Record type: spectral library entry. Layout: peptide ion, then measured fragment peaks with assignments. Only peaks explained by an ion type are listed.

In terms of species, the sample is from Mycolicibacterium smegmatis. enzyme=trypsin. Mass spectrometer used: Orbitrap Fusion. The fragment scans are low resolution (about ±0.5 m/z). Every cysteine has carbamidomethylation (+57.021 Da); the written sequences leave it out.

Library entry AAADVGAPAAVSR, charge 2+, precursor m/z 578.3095
(143.09,37)[b2+] (175.10,14)[y1+] (214.03,8)[b3+] (262.10,5)[y2+] (300.78,8)[y6++] (311.24,4)[b4-H2O+]
(329.11,26)[b4+] (343.20,6)[y3-H2O+] (400.24,6)[a5+] (467.23,5)[b6-H2O+] (485.25,4)[b6+] (569.54,30)[parent-H2O++]
(600.42,70)[y6+] (601.38,9)[y6+ 13C] (671.43,10)[y7+] (728.45,100)[y8+] (729.50,19)[y8+ 13C] (827.57,25)[y9+]
(942.59,15)[y10+] (943.53,6)[y10+ 13C] (1013.54,8)[y11+]
Est. probability: 99%